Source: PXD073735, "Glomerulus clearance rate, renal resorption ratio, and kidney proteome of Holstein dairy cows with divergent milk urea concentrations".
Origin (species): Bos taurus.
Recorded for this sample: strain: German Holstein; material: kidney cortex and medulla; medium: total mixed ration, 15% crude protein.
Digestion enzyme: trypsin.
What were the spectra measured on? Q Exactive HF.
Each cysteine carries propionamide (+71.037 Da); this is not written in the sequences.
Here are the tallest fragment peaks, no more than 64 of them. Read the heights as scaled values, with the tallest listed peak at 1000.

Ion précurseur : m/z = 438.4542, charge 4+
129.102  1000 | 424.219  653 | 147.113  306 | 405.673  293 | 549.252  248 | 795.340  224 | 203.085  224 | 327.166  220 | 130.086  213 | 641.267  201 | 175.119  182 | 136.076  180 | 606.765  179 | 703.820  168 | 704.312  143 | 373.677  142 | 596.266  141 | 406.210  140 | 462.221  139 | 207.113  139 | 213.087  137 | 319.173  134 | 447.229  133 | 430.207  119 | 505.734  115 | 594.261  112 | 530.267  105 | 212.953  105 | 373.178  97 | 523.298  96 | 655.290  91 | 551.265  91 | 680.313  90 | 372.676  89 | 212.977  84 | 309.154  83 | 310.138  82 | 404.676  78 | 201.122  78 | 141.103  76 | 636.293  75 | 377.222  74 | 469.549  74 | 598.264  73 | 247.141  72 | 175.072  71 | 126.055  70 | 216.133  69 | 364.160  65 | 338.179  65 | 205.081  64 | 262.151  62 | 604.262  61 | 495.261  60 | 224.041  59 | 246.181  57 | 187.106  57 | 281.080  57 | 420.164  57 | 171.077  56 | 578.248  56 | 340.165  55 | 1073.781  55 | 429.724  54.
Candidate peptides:
1. ESKPPDSSKDECMVK, 0.99
Mods: only the fixed ones
Molecular formula: C71H119N19O28S2
Mass error: -2.1 ppm
Explained intensity: 47%
Cleavages seen: 12 of 14
Protein match: Serotransferrin (TF, Q29443)
Location: 351-365
Measured neutral mass: 1749.788 Da
Order taken from the database: E1-K3
Fragment ions:
ion	m/z
y1-H2O	129.102
y1-NH3	130.086
y1	147.113
y2	246.181
internal-PPD	310.138
b3-H2O	327.166
y3	377.222
b4-H2O	424.219
y7^2	462.221
y12^3	469.549
y8^2	505.734
y9^2	549.252
y4	551.265
y10^2	606.765
b6-H2O	636.293
y11^2	655.290
y5	680.313
y12^2	703.820
y6	795.340